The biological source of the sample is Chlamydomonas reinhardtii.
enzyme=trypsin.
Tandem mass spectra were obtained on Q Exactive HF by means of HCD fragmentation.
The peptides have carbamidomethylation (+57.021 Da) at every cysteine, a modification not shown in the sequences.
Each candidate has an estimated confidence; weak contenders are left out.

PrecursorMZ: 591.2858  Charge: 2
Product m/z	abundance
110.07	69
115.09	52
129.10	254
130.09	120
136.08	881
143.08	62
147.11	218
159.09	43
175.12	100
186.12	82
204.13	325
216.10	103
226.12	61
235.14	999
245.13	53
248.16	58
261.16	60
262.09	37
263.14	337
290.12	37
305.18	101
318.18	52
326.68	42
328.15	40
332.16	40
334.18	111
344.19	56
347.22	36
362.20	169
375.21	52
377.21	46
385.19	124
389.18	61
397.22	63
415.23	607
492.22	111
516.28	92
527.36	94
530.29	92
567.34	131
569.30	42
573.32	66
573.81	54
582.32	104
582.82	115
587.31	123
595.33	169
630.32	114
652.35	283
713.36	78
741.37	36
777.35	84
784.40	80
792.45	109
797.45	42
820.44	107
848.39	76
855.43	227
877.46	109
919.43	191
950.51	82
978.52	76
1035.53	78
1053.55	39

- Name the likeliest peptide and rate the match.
  YVAAM[Oxidation]NTPGGGK (0.99)

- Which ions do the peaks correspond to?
  115.09 internal-AA-CO; 129.10 y1-H2O; 130.09 y1-NH3; 136.08 immonium Y; 143.08 internal-AA; 147.11 y1; 186.12 y2-H2O; 204.13 y2; 216.10 internal-NT; 235.14 a2; 245.13 b2-H2O; 261.16 y3; 262.09 internal-M[Oxidation]N; 263.14 b2; 290.12 internal-AAM[Oxidation]; 318.18 y4; 334.18 b3; 389.18 y8(2+); 415.23 y5; 516.28 y6; 630.32 y7; 713.36 y8-CH4SO; 777.35 y8; 784.40 y9-CH4SO; 848.39 y9; 855.43 y10-CH4SO; 919.43 y10

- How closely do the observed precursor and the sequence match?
  The expected m/z is 591.2846, making the error +2.0 ppm.

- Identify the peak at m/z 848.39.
  m/z 848.39 is assigned as y9, that is, the last 9 residues (AMNTPGGGK), charge 1+.

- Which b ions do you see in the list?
  b2 and b3.

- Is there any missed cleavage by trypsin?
  Missed sites: 0.